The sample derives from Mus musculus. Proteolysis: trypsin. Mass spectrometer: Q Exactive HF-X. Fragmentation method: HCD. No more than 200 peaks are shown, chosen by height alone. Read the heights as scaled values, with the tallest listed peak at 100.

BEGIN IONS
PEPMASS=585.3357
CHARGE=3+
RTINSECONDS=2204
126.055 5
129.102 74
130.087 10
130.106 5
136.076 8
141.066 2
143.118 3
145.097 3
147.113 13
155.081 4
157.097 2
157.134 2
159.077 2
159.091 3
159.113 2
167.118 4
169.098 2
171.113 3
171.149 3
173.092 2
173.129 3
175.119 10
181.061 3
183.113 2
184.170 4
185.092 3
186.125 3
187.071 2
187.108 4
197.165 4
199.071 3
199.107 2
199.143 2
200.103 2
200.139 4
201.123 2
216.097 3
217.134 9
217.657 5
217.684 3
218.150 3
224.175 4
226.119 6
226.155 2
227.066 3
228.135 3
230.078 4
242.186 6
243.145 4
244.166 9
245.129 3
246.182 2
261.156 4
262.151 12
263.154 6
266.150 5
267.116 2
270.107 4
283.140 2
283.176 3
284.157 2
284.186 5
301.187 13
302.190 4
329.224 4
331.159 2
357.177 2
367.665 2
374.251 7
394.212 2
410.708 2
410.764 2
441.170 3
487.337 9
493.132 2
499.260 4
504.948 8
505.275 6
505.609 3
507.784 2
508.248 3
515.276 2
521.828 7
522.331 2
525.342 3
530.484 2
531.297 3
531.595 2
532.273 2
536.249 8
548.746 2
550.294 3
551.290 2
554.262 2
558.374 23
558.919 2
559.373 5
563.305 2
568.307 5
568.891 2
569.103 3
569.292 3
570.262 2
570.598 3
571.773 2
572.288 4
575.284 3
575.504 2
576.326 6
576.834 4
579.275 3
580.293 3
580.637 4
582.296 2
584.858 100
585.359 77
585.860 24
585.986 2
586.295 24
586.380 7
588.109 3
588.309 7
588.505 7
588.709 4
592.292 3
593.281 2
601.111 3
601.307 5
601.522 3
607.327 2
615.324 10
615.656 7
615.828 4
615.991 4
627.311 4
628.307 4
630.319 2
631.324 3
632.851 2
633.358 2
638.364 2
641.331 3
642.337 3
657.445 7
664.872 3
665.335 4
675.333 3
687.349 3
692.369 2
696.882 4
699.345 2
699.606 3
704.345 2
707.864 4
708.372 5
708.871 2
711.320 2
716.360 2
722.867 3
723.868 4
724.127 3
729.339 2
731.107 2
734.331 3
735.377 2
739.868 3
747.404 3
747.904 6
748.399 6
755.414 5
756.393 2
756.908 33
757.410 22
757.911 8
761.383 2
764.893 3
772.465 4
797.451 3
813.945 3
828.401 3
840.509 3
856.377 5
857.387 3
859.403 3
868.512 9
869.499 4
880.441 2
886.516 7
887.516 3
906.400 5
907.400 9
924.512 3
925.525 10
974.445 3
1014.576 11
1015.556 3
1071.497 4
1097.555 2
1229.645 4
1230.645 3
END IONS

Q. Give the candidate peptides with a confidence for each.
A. KLPSVSQGANDVALAKR (confident, 99%)

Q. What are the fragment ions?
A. y15 2+ = 756.91; y5 = 558.37; y15 2+ iso1 = 757.41; y10 = 1014.58; y12 2+ = 615.32; y1 = 175.12; y8-H2O = 868.51; y4 = 487.34; y15 2+ iso2 = 757.91; y8 = 886.52; y3 = 374.25; y6 = 657.45; y15-H2O 2+ = 747.90; b2 = 242.19; y5 iso1 = 559.37; y14 2+ = 708.37; y6 2+ = 329.22; y8-NH3 = 869.50; y12 2+ iso1 = 615.83; y12 = 1229.65; y7 = 772.47; b2-H2O = 224.18; y12 iso1 = 1230.65; y13 2+ = 664.87; y8 iso1 = 887.52; b5 = 525.34; b8 = 797.45; b11 = 1097.56; y11-NH3 2+ = 563.31; y10 2+ = 507.78; y14 2+ iso1 = 708.87